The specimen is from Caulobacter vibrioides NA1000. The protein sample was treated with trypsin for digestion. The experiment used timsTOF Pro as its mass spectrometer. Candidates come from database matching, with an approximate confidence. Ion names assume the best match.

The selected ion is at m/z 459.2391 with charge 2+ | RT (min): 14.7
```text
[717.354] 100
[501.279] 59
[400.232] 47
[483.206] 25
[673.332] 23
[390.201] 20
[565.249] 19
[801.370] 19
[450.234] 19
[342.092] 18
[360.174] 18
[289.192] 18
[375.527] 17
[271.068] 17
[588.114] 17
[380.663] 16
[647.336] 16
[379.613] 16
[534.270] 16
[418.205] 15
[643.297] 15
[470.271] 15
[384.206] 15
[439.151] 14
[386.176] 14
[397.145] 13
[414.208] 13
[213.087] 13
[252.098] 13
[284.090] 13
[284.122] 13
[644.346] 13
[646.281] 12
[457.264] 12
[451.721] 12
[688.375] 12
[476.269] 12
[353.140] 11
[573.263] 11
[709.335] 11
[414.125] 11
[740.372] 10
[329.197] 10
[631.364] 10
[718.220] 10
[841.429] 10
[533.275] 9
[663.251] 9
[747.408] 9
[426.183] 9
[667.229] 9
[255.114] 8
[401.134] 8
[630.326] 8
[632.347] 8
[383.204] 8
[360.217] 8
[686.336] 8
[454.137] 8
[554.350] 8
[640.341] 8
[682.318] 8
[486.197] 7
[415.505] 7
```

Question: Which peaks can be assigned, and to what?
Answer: 400.23 [y3 +PQR], 501.28 [y4 +T], 630.33 [y5 +E], 717.35 [y6 +S], 383.20 [y3-17], 450.23 [precursor-18^2]

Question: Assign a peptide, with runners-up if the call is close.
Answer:
1) SLSETPQR (prob. 98%)